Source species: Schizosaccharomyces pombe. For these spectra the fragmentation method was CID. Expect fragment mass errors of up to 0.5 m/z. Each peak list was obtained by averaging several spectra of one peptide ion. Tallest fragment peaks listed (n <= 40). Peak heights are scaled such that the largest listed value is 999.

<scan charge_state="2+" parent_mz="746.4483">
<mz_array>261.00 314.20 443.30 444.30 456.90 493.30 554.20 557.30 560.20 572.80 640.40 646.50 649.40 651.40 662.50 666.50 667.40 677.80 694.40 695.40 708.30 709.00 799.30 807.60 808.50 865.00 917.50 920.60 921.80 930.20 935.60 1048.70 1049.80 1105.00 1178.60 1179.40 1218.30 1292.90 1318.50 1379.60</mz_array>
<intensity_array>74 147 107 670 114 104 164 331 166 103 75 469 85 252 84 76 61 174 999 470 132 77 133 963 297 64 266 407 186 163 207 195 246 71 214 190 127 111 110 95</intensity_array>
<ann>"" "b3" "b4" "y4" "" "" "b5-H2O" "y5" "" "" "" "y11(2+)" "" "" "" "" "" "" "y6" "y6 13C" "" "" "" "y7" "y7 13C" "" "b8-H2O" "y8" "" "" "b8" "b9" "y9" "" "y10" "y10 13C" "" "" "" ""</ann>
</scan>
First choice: SLLEEIIHIGIVR (99%)
Calculated monoisotopic mass: 1490.8821 Da; Bonds covered: 8 of 12; Source protein: Phosphatidylinositol 4-kinase stt4 (stt4, Q9USR3); Taxon: Schizosaccharomyces pombe; Residues whose order the peaks leave open: S1-L2, G10-R13